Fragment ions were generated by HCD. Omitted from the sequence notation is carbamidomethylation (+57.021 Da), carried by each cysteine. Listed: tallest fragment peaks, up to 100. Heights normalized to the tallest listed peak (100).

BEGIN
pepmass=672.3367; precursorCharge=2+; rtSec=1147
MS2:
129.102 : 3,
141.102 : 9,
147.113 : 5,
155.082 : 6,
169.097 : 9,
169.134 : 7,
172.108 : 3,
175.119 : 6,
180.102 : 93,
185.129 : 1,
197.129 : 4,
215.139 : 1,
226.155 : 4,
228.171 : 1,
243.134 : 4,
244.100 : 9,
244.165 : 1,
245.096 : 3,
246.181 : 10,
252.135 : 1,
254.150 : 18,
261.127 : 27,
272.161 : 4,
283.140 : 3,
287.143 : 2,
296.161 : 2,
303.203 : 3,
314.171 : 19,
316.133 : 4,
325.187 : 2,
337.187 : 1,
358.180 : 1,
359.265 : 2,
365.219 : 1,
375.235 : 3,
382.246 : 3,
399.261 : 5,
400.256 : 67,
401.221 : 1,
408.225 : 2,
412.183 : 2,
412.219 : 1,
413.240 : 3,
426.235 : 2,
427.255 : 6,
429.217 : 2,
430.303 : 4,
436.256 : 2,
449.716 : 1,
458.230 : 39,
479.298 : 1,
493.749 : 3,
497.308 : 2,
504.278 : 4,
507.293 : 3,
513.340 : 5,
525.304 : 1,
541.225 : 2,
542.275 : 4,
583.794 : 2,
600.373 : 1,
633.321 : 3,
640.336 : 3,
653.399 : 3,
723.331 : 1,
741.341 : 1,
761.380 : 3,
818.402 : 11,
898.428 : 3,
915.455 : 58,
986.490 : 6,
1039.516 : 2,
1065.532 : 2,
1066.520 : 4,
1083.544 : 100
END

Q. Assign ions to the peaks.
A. 175.12 y1 +R, 375.24 y3 +TV, 504.28 y4 +E, 633.32 y5 +E, 761.38 y6 +Q, 818.40 y7 +G, 915.46 y8 +P, 458.23 y8++, 986.49 y9 +A, 493.75 y9++, 1083.54 y10 +P, 542.28 y10++, 261.13 b2 +IM(ox), 358.18 b3 +P, 429.22 b4 +A, 898.43 y8-NH3, 449.72 y8-NH3++, 1065.53 y10-H2O, 1066.52 y10-NH3, 197.13 b2-CH4SO, 365.22 b4-CH4SO, 401.22 a4, 640.34 parent-CH4SO++, 141.10 PA-CO internal, 155.08 PG internal, 169.10 PA internal, 245.10 M(ox)P internal, 283.14 PGQ internal, 316.13 M(ox)PA internal, 412.18 PGQE internal, 541.23 PGQEE internal

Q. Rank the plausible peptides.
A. IM(ox)PAPGQEETVR (99%)